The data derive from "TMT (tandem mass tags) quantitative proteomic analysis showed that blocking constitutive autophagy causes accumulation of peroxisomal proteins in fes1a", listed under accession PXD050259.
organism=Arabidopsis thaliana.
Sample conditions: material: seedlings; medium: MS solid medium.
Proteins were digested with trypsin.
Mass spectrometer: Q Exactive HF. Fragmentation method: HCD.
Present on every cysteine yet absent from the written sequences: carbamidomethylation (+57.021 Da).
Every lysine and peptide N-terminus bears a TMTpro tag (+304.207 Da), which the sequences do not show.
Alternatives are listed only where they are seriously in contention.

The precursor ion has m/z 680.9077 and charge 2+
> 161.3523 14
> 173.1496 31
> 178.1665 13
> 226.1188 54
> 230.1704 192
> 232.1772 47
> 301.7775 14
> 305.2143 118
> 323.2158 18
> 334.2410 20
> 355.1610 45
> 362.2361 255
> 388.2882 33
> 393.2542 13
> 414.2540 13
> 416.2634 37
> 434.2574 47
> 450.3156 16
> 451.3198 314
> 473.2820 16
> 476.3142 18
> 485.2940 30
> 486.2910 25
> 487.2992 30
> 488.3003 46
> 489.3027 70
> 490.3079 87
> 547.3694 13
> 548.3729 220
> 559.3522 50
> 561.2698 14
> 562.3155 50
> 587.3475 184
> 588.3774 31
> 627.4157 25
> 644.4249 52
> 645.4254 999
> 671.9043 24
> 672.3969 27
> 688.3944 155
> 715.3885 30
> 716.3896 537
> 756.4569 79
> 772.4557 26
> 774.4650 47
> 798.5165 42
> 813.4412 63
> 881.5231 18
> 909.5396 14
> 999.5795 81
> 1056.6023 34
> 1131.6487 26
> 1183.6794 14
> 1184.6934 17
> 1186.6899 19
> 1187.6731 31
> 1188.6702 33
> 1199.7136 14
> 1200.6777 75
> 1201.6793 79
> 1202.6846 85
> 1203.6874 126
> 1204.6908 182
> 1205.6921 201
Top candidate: GPQEPPK (confidence 99%)
Modifications: only the fixed ones | Calculated mass: 1359.8007 Da | Matched intensity: 62% | Backbone bonds with an ion: 5 of 6 | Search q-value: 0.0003
Matched peaks: internal PQ at 226.12; intact tag at 305.21; a1 at 334.24; internal PQE at 355.16; b1 at 362.24; y1 at 451.32; y2 at 548.37; a3 at 559.35; b3 at 587.35; y3-H2O at 627.42; y3 at 645.43; precursor-H2O 2+ at 671.90; precursor-NH3 2+ at 672.40; a4 at 688.39; b4 at 716.39; y4-H2O at 756.46; y4 at 774.47; b5 at 813.44; y6 at 999.58